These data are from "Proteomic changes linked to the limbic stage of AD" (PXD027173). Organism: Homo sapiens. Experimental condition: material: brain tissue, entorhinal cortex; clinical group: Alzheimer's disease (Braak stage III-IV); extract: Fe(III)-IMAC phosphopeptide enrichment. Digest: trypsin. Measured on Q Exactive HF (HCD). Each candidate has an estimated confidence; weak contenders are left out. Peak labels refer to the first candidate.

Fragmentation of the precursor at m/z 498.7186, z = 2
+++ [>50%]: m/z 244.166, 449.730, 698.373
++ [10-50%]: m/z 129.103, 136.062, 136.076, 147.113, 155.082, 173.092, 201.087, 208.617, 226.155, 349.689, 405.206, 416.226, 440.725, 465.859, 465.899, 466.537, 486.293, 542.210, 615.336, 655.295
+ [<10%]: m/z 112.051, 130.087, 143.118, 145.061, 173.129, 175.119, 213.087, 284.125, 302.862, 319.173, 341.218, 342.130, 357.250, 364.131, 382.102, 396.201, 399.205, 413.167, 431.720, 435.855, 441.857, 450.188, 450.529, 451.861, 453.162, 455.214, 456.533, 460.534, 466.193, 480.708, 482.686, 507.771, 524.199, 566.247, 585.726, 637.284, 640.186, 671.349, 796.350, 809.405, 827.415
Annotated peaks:
147.113	y1
244.166	y2
357.250	y3
486.293	y4
615.336	y5
796.350	y6
201.087	b2
382.102	b3
640.186	b5
129.103	y1-H2O
130.087	y1-NH3
226.155	y2-H2O
698.373	y6-H3PO4
349.689	y6-H3PO4(2+)
827.415	y7-H3PO4
284.125	b3-H3PO4
413.167	b4-H3PO4
542.210	b5-H3PO4
655.295	b6-H3PO4
173.092	a2
449.730	precursor-H3PO4(2+)
Proposed sequence: AET[+79.9663]EEIPK (prob. 0.99)
Modified residues: phosphorylation on T3 | Theoretical neutral mass: 995.4213 Da | Mass error: +1.4 ppm | Share of listed intensity explained: 57% | Bonds covered: 6 of 7 | Protein's organism: Homo sapiens | Neutral mass: 995.423 Da